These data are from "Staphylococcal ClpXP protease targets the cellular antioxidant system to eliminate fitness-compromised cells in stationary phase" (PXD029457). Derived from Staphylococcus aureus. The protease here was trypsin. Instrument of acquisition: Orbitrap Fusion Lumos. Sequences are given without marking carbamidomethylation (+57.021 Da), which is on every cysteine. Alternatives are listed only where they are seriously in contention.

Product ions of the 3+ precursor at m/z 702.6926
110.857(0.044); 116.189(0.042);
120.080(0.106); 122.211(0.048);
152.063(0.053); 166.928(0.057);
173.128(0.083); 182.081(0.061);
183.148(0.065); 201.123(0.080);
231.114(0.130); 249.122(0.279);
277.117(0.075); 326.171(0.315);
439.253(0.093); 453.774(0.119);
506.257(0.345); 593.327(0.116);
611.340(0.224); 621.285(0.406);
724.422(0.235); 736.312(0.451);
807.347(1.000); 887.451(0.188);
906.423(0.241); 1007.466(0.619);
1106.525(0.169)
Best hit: EFPIDITAIVTVADN[Deamidated]GGSTGK (90%)
Theoretical neutral mass: 2105.0528 Da
Precursor error: +1.5 ppm
Explained intensity: 83%
Backbone bonds with an ion: 9 of 20
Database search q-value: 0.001
Precursor neutral mass: 2105.056 Da
Residues the ladder does not order: E1-F2, P3-A8, G16-K21
Identified fragments:
- y9, 807.35
- y11, 1007.47
- y8, 736.31
- y7, 621.29
- y6, 506.26
- PID internal, 326.17
- a2, 249.12
- y10, 906.42
- PIDITA internal, 611.34
- b8, 887.45
- y12, 1106.53
- immonium F, 120.08
- PIDI internal, 439.25
- VT-CO internal, 173.13
- VT internal, 201.12
- b2, 277.12